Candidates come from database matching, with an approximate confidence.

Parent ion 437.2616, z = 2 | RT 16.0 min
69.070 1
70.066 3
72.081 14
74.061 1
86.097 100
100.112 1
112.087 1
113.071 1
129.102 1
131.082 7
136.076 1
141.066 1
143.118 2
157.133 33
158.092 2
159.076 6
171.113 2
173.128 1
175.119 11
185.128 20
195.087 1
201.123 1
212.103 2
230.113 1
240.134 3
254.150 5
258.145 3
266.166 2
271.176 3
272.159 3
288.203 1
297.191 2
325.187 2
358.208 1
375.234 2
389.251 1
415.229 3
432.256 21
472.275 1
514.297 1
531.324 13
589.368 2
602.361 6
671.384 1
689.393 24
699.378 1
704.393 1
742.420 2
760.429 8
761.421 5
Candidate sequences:
1. LASAVGSLR (prob. 99%)
Modified residues: none
Elemental formula: C37H68N12O12
Calculated monoisotopic mass: 872.5080 Da
Error: +0.8 ppm
Share of listed intensity explained: 92%
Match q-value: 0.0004
Order not shown by the fragments: none
Identified fragments: 175.119: y1+, 288.203: y2+, 375.234: y3+, 432.256: y4+, 531.324: y5+, 266.166: y5++, 602.361: y6+, 689.393: y7+, 760.429: y8+, 185.128: b2+, 272.159: b3+, 158.092: y1-NH3+, 271.176: y2-NH3+, 358.208: y3-NH3+, 415.229: y4-NH3+, 514.297: y5-NH3+, 671.384: y7-H2O+, 742.420: y8-H2O+, 254.150: b3-H2O+, 325.187: b4-H2O+, 157.133: a2+, 131.082: internal-AS-CO, 141.066: internal-AS-H2O, 143.118: internal-AV-CO, 159.076: internal-AS, 171.113: internal-AV, 173.128: internal-SL-CO, 201.123: internal-SL, 212.103: internal-ASA-H2O, 230.113: internal-ASA, 240.134: internal-SAV-H2O, 258.145: internal-SAV, 72.081: immonium V, 86.097: immonium L/I, 112.087: immonium R-NH3

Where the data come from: Proteins were proteolysed with trypsin. Tandem mass spectra were obtained by HCD.